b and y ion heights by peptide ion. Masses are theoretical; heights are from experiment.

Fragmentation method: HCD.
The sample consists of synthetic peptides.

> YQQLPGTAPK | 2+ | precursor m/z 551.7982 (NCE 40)
147.113 576 (y1+)
244.166 972 (y2+)
285.666 92 (y6++)
292.129 589 (b2+)
315.203 191 (y3+)
416.250 80 (y4+)
420.188 205 (b3+)
473.272 102 (y5+)
570.325 999 (y6+)
683.409 154 (y7+)
811.467 93 (y8+)

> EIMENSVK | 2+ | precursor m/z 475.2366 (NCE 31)
147.113 194 (y1+)
243.134 94 (b2+)
246.181 70 (y2+)
333.213 123 (y3+)
354.173 168 (y6++)
447.256 364 (y4+)
576.299 694 (y5+)
707.339 999 (y6+)
820.423 39 (y7+)

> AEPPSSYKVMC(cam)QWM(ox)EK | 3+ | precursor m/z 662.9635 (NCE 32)
147.113 116 (y1+)
201.087 308 (b2+)
276.155 73 (y2+)
298.140 26 (b3+)
423.191 89 (y3+)
449.183 44 (y6++)
514.704 50 (y7++)
609.270 131 (y4+)
628.285 37 (y9++)
709.817 39 (y10++)
737.329 80 (y5+)
753.333 123 (y11++)
796.849 380 (y12++)
845.375 999 (y13++)
893.902 590 (y14++)
897.359 191 (y6+)
1028.400 201 (y7+)
1090.524 28 (b10+)
1127.468 122 (y8+)
1255.563 32 (y9+)

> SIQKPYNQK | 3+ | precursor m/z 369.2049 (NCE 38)
147.113 999 (y1+)
195.111 208 (y3++)
201.123 262 (b2+)
275.171 200 (y2+)
389.214 484 (y3+)
389.216 484 (y6++)
552.278 414 (y4+)
649.330 789 (y5+)
717.393 121 (b6+)

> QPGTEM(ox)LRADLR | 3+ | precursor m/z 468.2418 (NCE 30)
175.119 71 (y1+)
226.119 6 (b2+)
288.203 999 (y2+)
372.230 34 (y6++)
445.747 122 (y7++)
474.267 37 (y4+)
510.269 244 (y8++)
560.793 71 (y9++)
589.303 399 (y10++)
637.830 38 (y11++)

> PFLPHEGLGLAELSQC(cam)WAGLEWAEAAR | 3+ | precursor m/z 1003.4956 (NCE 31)
175.119 131 (y1+)
245.128 252 (b2+)
246.156 94 (y2+)
317.193 183 (y3+)
358.213 147 (b3+)
446.236 149 (y4+)
446.240 149 (b8++)
474.751 55 (b9++)
517.273 245 (y5+)
531.293 82 (b10++)
566.811 105 (b11++)
592.324 49 (b5+)
630.312 30 (y11++)
631.332 295 (b12++)
687.874 94 (b13++)
703.352 370 (y6+)
721.367 64 (b6+)
731.390 68 (b14++)
778.388 51 (b7+)
795.420 171 (b15++)
832.395 444 (y7+)
875.435 87 (b16++)
891.472 141 (b8+)
945.479 161 (y8+)
948.494 80 (b9+)
968.475 28 (b17++)
1002.500 999 (y9+)
1003.993 307 (b18++)
1032.504 34 (b19++)
1061.578 129 (b10+)
1073.537 737 (y10+)
1132.615 128 (b11+)
1259.617 351 (y11+)
1261.658 273 (b12+)
1326.137 28 (y24++)
1374.742 142 (b13+)
1419.647 259 (y12+)
1461.774 72 (b14+)
1547.706 68 (y13+)
1589.832 62 (b15+)
1634.738 115 (y14+)

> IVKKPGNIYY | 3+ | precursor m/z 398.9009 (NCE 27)
182.081 999 (y1+)
213.160 234 (b2+)
345.145 55 (y2+)
369.237 39 (b7++)
425.779 79 (b8++)
469.350 26 (b4+)
507.311 45 (b9++)
737.467 194 (b7+)
850.551 108 (b8+)

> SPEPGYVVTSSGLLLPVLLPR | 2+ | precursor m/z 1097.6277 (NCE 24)
272.172 331 (y2+)
314.135 124 (b3+)
385.256 161 (y3+)
498.340 78 (y4+)
631.272 309 (b6+)
694.461 999 (y6+)
730.341 377 (b7+)
807.545 359 (y7+)
829.409 387 (b8+)
920.629 201 (y8+)
930.457 204 (b9+)
941.064 564 (y18++)
1017.489 101 (b10+)
1090.735 226 (y10+)
1104.521 136 (b11+)
1177.767 173 (y11+)
1264.799 236 (y12+)
1365.846 482 (y13+)
1387.710 97 (b14+)
1464.915 377 (y14+)
1500.794 315 (b15+)
1563.983 284 (y15+)

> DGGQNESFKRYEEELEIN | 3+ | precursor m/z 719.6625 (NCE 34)
133.061 999 (y1+)
173.056 60 (b2+)
230.077 71 (b3+)
246.145 176 (y2+)
358.136 75 (b4+)
472.179 38 (b5+)
560.263 27 (b10++)
601.221 49 (b6+)
706.315 41 (b12++)
770.837 54 (b13++)
835.358 211 (b14++)
891.900 116 (b15++)
956.421 178 (b16++)
1012.963 24 (b17++)

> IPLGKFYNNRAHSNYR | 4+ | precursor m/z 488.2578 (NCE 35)
175.119 349 (y1+)
211.144 192 (b2+)
338.182 35 (y2+)
338.662 11 (y5++)
377.852 13 (y9+++)
452.225 73 (y3+)
452.231 73 (y7++)
481.229 49 (y11+++)
509.252 111 (y8++)
523.927 125 (y12+++)
539.257 110 (y4+)
542.934 409 (y13+++)
566.274 259 (y9++)
580.629 386 (y14+++)
612.980 221 (y15+++)
647.805 492 (y10++)
676.316 57 (y5+)
721.340 999 (y11++)
747.353 69 (y6+)
785.387 145 (y12++)
813.898 844 (y13++)
870.440 271 (y14++)